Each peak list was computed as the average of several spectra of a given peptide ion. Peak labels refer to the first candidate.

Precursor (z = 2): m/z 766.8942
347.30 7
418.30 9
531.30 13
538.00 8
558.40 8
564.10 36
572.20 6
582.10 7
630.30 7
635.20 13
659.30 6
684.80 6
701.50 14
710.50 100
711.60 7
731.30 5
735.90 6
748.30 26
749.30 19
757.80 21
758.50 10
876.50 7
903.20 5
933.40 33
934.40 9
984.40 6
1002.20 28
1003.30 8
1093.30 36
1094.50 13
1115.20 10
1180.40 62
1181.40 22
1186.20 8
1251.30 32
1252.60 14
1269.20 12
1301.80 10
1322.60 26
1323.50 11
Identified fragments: 347.30 (y3) | 418.30 (y4) | 531.30 (y5) | 630.30 (y6) | 876.50 (y8) | 933.40 (y9) | 1093.30 (y10) | 1180.40 (y11) | 1251.30 (y12) | 1322.60 (y13) | 710.50 (y14++) | 903.20 (b9) | 1002.20 (b10) | 1115.20 (b11) | 1186.20 (b12) | 582.10 (b6-H2O) | 984.40 (b10-H2O) | 572.20 (a6) | 757.80 (parent-H2O++) | 934.40 (y9 iso1) | 1003.30 (b10 iso1) | 1094.50 (y10 iso1) | 1181.40 (y11 iso1) | 1323.50 (y13 iso1)
Plausible peptides:
1. LPAASC[Carbamidomethyl]GDMVLATVK: 99%
Molecular formula: C65H113N17O21S2
Share of listed intensity explained: 71%
Order not fixed by the main ion series: D8-M9, T13-K15

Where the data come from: Sample species: Schizosaccharomyces pombe. Which fragmentation method? CID. MS2 resolution: low (0.5 m/z tolerance).